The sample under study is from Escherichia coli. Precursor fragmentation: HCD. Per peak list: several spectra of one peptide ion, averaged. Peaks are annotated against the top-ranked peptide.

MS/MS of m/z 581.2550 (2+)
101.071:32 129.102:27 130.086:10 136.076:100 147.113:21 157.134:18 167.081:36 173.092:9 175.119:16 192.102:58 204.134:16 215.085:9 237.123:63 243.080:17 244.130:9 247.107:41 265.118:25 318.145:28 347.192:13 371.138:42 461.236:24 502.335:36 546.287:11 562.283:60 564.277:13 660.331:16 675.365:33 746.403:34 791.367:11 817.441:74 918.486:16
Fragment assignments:
147.113 → y_1
347.192 → y_3
546.287 → y_5
660.331 → y_6
791.367 → y_7
243.080 → b_2
371.138 → b_3
129.102 → y_1-H2O
130.086 → y_1-NH3
215.085 → a_2
101.071 → Q immonium
Potential peptides:
1. Q(pyro)MQMNAQAEK: near certain, 99%
Mods: cyclisation to pyroglutamate on Q1
Elemental formula: C46H76N14O17S2
Monoisotopic mass: 1160.4954 Da
Bond coverage: 6 of 9
Protein: Outer membrane protein assembly factor BamD (bamD, P0AC02)
Position in protein: 224-233
Species: Escherichia coli
Order taken from the database: Q1-M2, A6-Q7, A8-E9